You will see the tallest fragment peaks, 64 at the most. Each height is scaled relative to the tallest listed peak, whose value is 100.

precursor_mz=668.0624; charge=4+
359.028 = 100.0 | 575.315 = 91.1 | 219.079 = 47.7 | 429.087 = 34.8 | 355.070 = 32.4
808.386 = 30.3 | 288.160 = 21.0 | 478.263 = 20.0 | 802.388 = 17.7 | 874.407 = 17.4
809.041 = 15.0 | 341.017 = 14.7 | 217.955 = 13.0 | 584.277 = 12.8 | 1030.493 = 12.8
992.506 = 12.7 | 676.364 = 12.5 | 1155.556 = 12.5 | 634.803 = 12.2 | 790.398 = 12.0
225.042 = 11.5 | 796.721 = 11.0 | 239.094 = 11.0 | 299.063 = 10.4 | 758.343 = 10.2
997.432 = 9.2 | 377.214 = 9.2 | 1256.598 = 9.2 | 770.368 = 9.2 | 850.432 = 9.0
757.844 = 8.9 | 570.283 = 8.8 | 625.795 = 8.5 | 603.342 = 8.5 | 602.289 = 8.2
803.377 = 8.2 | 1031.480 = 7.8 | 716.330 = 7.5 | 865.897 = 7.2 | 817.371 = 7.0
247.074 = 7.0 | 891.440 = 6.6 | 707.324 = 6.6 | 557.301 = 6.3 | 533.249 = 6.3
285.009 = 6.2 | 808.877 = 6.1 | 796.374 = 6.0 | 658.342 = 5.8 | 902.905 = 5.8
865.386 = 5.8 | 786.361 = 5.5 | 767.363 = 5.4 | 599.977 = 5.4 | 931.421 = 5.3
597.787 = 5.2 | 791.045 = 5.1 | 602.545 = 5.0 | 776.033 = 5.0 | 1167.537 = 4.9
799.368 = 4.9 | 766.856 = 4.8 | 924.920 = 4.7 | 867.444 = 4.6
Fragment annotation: 377.214 [y3 +TTR] | 478.263 [y4 +T] | 575.315 [y5 +P] | 288.160 [y5++] | 676.364 [y6 +T] | 790.398 [y7 +N] | 891.440 [y8 +T] | 992.506 [y9 +T] | 1155.556 [y10 +Y] | 1256.598 [y11 +T] | 776.033 [y20+++] | 808.386 [y21+++ +P] | 247.074 [b2 +DM] | 786.361 [b7] | 707.324 [b12++] | 757.844 [b13++ +T] | 997.432 [b17++] | 557.301 [y5-H2O] | 658.342 [y6-H2O] | 770.368 [y13-NH3++] | 865.386 [b8-H2O] | 931.421 [b16-H2O++] | 219.079 [a2] | 758.343 [b13++ 13C]
Likeliest peptide: DMPTGRQPETYHTYTTNTPTTTR [99%]
Elemental formula: C112H173N33O41S
Mass error: +0.7 ppm
Intensity explained: 43%
Backbone bonds with an ion: 12 of 22
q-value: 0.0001
Taxon: Mus musculus
Precursor neutral mass: 2668.220 Da

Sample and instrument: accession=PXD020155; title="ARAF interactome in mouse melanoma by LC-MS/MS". organism=Mus musculus. The sample: strain: NRAS-mutated mouse melanoma cells; material: cultured melanoma cells; medium: HAM F-12 with 10% fetal bovine serum; extract: anti-ARAF immunoprecipitation, on-bead tryptic digest. Proteins were subjected to digestion with trypsin. Spectra from Q Exactive HF-X, fragmentation method HCD.